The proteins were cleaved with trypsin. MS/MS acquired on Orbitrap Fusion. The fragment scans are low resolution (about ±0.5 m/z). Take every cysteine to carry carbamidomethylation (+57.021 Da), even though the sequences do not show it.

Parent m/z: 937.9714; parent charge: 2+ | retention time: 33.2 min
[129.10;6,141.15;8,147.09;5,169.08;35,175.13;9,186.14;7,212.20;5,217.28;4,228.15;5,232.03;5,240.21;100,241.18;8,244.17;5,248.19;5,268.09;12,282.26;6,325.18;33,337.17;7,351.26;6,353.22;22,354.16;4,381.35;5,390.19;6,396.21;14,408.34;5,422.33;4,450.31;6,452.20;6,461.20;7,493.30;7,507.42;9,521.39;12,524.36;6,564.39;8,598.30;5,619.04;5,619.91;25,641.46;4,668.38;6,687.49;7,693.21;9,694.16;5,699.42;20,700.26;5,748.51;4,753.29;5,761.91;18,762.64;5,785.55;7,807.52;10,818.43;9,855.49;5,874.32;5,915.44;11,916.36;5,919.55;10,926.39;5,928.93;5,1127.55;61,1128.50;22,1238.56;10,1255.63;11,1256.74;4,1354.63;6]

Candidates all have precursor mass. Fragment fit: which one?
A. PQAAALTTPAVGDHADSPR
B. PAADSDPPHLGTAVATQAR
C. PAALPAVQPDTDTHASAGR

It is C, PAALPAVQPDTDTHASAGR. Count the b and y ions that match: 1 for A, 5 for B and 20 for C.

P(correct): 0.99
Matched peaks: 141.15: a_2, 169.08: b_2, 175.13: y_1, 212.20: a_3, 232.03: y_2, 240.21: b_3, 325.18: a_4, 353.22: b_4, 354.16: b_4 iso1, 390.19: y_4, 422.33: a_5, 450.31: b_5, 461.20: y_5, 493.30: a_6, 521.39: b_6, 564.39: y_11^2, 598.30: y_6, 699.42: y_7, 700.26: y_7 iso1, 748.51: b_8, 761.91: y_15^2, 818.43: y_16^2, 915.44: y_9, 916.36: y_9 iso1, 1127.55: y_11, 1128.50: y_11 iso1, 1238.56: y_12-17, 1255.63: y_12, 1256.74: y_12 iso1, 1354.63: y_13